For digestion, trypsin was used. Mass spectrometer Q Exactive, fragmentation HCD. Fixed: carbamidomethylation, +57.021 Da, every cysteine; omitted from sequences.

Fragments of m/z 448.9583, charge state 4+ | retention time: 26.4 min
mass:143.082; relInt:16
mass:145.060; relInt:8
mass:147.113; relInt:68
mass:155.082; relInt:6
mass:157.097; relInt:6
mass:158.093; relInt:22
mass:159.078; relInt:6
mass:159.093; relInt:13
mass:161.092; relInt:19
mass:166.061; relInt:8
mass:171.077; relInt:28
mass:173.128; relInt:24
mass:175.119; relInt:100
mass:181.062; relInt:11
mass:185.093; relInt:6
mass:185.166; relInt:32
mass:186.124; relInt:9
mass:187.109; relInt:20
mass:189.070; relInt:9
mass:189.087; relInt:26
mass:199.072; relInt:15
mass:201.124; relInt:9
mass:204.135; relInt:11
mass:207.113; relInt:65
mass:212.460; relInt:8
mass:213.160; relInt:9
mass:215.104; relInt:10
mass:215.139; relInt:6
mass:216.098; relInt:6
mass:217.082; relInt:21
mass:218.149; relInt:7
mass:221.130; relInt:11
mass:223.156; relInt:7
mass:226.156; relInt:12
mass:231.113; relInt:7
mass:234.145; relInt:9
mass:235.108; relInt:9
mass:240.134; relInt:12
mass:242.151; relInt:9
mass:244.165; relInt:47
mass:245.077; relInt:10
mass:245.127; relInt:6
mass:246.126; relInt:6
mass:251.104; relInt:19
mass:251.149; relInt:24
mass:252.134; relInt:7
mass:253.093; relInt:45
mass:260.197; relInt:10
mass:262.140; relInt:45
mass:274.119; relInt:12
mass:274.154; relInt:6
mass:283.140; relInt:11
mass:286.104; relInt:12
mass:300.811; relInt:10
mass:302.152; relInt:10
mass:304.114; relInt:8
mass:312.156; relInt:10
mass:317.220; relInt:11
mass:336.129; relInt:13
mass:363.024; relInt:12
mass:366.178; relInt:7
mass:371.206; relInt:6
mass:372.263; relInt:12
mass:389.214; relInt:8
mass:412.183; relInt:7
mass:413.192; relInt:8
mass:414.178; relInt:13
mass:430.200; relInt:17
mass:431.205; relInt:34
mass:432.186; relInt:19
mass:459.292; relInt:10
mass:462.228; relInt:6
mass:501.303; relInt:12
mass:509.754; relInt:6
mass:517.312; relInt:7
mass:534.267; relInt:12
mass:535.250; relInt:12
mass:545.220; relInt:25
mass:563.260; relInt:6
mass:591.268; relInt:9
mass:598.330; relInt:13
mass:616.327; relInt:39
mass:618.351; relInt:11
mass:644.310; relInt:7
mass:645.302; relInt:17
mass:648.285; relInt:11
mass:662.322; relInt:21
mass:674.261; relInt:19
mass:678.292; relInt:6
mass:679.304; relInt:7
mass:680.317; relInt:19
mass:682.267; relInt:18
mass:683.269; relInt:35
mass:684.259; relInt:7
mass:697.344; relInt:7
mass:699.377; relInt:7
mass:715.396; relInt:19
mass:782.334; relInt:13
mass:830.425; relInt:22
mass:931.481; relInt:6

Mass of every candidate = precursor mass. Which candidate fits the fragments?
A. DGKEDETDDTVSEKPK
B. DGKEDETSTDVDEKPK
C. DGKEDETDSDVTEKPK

Candidate B. Tally of matched b and y ions: 8 for A, 12 for B and 8 for C.

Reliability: 99%
Fragment assignments: 145.060: a2+, 147.113: y1+, 226.156: y2-H2O+, 242.151: y4-H2O++, 244.165: y2+, 283.140: b3-H2O+, 286.104: STD-H2O internal, 304.114: STD internal, 372.263: y3+, 412.183: b4-H2O+, 430.200: b4+, 501.303: y4+, 509.754: y9++, 545.220: b5+, 616.327: y5+, 674.261: b6+, 715.396: y6+, 830.425: y7+, 931.481: y8+